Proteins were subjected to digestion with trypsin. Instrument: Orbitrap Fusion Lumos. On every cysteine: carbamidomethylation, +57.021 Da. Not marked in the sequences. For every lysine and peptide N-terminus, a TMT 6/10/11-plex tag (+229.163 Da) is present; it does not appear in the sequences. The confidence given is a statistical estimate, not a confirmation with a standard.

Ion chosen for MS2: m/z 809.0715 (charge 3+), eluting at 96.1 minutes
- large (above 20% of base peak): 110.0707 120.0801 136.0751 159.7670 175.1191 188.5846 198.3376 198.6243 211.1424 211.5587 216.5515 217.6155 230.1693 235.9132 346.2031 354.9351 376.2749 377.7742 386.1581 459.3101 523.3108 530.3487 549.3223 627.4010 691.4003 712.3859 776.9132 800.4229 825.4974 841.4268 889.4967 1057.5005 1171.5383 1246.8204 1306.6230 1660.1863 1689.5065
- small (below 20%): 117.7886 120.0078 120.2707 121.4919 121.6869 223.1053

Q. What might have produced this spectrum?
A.
1. VGYYETDNYTTPTPAM(+15.99)K	secure

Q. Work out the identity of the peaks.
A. intact tag = 230.1693 | y4-64 = 627.4010 | Y immonium = 136.0751 | y6-64 = 825.4974 | y1 = 376.2749 | y6 = 889.4967 | b8 = 1171.5383 | b7 = 1057.5005 | y4 = 691.4003 | b5 = 841.4268 | y4(2+) = 346.2031 | b4 = 712.3859 | y2-64 = 459.3101 | b3 = 549.3223 | y2 = 523.3108 | y3-64 = 530.3487

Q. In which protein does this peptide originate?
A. fatty acid amide hydrolase (FAAH, A0ABI8A8D0), residues 412 to 428.

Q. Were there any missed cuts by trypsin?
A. Count: 0.

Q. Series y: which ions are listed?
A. y1, y2, y4 and y6.